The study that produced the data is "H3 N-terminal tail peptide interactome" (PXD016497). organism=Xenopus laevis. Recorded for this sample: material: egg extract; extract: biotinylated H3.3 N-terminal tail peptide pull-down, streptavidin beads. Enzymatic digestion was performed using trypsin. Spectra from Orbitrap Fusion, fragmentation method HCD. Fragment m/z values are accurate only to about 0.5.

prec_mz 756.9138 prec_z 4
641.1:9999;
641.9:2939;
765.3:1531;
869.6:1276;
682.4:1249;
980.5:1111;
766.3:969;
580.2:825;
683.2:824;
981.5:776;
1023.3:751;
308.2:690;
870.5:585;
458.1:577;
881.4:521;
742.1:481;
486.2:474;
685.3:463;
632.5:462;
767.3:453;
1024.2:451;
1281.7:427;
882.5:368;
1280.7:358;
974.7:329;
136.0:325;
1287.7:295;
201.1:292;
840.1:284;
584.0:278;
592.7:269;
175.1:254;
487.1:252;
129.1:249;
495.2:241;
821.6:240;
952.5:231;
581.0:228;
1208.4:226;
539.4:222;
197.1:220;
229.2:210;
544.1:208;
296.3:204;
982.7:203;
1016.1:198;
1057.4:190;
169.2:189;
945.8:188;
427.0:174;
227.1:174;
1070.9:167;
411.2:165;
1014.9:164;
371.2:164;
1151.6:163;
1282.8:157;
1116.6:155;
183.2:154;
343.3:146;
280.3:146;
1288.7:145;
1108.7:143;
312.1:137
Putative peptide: AKPSSVDPVVPPIPMNDPPPGFRDILLR (90%)
Calculated mass: 3023.6266 Da | Mass error: -0.2 ppm | Explained intensity: 59% | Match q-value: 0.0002 | Precursor neutral mass: 3023.626 Da
Peaks accounted for: {"y1+": 175.1, "y3++": 201.1, "b11++": 539.4, "y15+++": 580.2, "y11++": 641.1, "y18+++": 682.4, "b7+": 685.3, "b8-NH3+": 765.3, "b8-NH3+ iso1": 766.3, "y15++": 869.6, "b9+": 881.4, "b9+ iso1": 882.5, "a10+": 952.5, "y17++": 974.7, "b10+": 980.5, "b10+ iso1": 981.5, "y18++": 1023.3, "y11+": 1280.7, "b13+": 1287.7, "b13+ iso1": 1288.7}